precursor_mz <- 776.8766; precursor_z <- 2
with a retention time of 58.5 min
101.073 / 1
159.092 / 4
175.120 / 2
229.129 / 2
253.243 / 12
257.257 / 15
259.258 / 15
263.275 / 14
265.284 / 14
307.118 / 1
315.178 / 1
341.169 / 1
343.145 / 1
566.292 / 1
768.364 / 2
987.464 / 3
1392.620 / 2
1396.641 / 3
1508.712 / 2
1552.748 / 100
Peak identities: 175.120 -> y1 +R | 987.464 -> y8 | 566.292 -> b2 +[+304.2071]-C[+57.0215]T | 768.364 -> parent-NH3²⁺ | 1552.748 -> parent | 159.092 -> immonium W
Best candidate: [+304.2071]-C[+57.0215]TPQGWSEQR (60%)
Observed mass: 1551.739 Da

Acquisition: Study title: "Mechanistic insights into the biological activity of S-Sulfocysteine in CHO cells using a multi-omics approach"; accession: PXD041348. Species sampled: Cricetulus griseus. Conditions of this sample: run type: fraction series; strain: CHO-K1 GS; material: cells; extract: tryptic peptides, high pH reversed-phase fraction; fraction: fraction 2. The peptides come from proteins digested with trypsin. The mass spectrometer was timsTOF Pro.